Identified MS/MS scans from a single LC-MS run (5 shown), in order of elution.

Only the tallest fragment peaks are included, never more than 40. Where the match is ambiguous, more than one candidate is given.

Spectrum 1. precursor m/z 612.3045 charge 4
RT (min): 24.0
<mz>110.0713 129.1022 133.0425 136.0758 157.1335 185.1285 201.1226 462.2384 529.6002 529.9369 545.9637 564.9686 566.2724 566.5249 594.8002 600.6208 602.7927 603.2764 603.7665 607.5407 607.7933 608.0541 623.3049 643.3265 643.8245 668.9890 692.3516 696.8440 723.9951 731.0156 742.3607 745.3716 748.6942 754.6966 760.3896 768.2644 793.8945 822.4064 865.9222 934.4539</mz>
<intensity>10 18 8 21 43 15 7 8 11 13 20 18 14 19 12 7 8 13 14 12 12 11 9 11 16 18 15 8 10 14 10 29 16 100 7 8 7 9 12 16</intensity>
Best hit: AIAWHHSGPPSGQNRTSESSLAR
How sure: 0.90
Alternatives: n/a
PTMs: none
Precursor error: -0.4 ppm
Stretches of unproven order: A1-I2, S11-R23
Ions assigned:
754.6966 y21(3+)
157.1335 a2
745.3716 y14(2+)
566.5249 y21(4+) isotope
668.9890 y19(3+)
934.4539 y18(2+)
185.1285 b2
731.0156 y20(3+)
566.2724 y21(4+)
529.9369 y15(3+) isotope
865.9222 y17(2+)
529.6002 y15(3+)
110.0713 immonium H
623.3049 y18(3+)
822.4064 y16(2+)
696.8440 y13(2+)
201.1226 int. SL
793.8945 y15(2+)

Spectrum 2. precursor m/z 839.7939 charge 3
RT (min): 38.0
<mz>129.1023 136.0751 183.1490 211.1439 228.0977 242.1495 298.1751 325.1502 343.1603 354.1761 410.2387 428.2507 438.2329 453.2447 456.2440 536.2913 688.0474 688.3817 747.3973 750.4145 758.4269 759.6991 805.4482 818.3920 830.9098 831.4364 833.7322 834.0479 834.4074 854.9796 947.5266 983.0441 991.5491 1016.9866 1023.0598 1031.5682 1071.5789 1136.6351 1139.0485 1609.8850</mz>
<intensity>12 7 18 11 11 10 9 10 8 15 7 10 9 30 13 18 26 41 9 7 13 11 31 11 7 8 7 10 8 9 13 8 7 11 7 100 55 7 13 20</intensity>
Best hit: GTSPLPAGQVPVTLQPQTQVKENK
How sure: 0.90
Alternatives: n/a
PTMs: none
Precursor error: +0.0 ppm
Stretches of unproven order: G1-S3, G8-Q9, P11-Q15, P16-K24
Ions assigned:
1031.5682 y19(2+)
1071.5789 y9
805.4482 y14(2+)
453.2447 int. PAGQV
1609.8850 y14
536.2913 y9(2+)
183.1490 int. PL-28
354.1761 int. QPQ
947.5266 y17(2+)
456.2440 b5
129.1023 y1-18
228.0977 b3-18
211.1439 int. PL
428.2507 a5
242.1495 int. LQ
325.1502 b4-18
854.9796 y15(2+)
298.1751 int. SPL
438.2329 b5-18
343.1603 b4
983.0441 y18(2+)
1023.0598 y19-17(2+)
1136.6351 y21(2+)

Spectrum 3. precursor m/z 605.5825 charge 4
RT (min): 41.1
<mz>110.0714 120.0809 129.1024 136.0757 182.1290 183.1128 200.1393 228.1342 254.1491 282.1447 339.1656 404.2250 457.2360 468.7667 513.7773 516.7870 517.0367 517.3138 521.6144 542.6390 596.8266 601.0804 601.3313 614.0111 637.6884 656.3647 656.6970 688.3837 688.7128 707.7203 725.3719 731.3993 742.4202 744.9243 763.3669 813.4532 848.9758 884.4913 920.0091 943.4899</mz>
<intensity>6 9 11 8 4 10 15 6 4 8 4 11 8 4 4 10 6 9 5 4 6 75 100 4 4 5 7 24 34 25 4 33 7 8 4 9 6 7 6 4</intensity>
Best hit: QVAGPGAAAAHLPRWPPPQLAASR
How sure: 0.99
Alternatives: n/a
PTMs: none
Precursor error: -1.0 ppm
Stretches of unproven order: Q1-V2, G6-A7, P13-W15, P18-Q19, A21-R24
Ions assigned:
601.3313 parent-17(4+)
601.0804 parent-18(4+)
688.7128 y20(3+)
731.3993 y22(3+)
707.7203 y21(3+)
688.3837 y12(2+)
200.1393 a2
404.2250 y4
517.3138 y5
813.4532 y14(2+)
457.2360 b11-18(2+)
282.1447 b3-17
744.9243 y13(2+)
884.4913 y16(2+)
742.4202 y7
656.6970 y19(3+) isotope
920.0091 y17(2+)
110.0714 immonium H
228.1342 b2
848.9758 y15(2+)
656.3647 y19(3+)
542.6390 y14(3+)
468.7667 y9(2+)
513.7773 b12-18(2+)
339.1656 b4-17
943.4899 b19-17(2+)

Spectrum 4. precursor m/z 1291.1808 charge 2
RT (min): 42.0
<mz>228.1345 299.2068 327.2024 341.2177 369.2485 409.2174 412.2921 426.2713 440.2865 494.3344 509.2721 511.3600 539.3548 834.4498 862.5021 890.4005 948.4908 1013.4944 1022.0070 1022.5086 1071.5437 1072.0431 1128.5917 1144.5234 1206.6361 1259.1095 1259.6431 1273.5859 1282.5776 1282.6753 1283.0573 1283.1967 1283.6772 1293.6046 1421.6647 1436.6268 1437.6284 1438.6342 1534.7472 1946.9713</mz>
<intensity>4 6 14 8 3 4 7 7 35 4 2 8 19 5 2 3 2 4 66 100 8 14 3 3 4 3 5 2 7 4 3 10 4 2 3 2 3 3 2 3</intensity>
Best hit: VAGVIVPPEGKIQNAC(cam)NPNTIFSR
How sure: 0.90
Alternatives: n/a
PTMs: carbamidomethylation on C16
Precursor error: -0.5 ppm
Stretches of unproven order: V1-G3, P7-E9, G10-K11, N14-C16, P18-I21, F22-R24
Ions assigned:
1022.5086 y18(2+) isotope
1022.0070 y18(2+)
440.2865 b5
539.3548 b6
1072.0431 y19(2+) isotope
327.2024 b4
1071.5437 y19(2+)
341.2177 int. AGVI
511.3600 a6
412.2921 a5
299.2068 a4
834.4498 y7
1282.6753 parent-17(2+)
1013.4944 y18-17(2+)
228.1345 b3
409.2174 y3
1421.6647 y12
369.2485 int. GVIV
948.4908 y8
1293.6046 y11
1534.7472 y13
862.5021 b9
509.2721 int. PPEGK

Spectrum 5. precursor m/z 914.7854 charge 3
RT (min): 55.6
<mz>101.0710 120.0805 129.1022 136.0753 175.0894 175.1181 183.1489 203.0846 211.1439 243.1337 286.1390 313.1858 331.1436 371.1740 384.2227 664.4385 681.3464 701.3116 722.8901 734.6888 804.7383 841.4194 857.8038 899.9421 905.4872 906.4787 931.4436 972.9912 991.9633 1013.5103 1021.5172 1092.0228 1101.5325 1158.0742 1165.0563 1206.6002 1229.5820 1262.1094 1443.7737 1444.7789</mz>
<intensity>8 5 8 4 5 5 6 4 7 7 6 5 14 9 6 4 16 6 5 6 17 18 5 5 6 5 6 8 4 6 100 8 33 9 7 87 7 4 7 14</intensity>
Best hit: MAQPLC(cam)PPLSESWMLSAAWGPTRR
How sure: 0.90
Alternatives: n/a
PTMs: carbamidomethylation on C6
Precursor error: +3.8 ppm
Stretches of unproven order: M1-A2, P8-R23
Ions assigned:
1021.5172 y18(2+)
1206.6002 y21(2+)
1101.5325 y19(2+)
804.7383 y21(3+)
331.1436 b3
371.1740 int. PLC(cam)
1158.0742 y20(2+)
101.0710 immonium Q
972.9912 y17(2+)
211.1439 int. PL
183.1489 int. PL-28
701.3116 b6
175.0894 a2
175.1181 y1
1262.1094 y22-17(2+)
203.0846 b2

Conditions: Experimental condition: run type: standard. Frag. method: HCD. Sample: chemically synthesised peptides.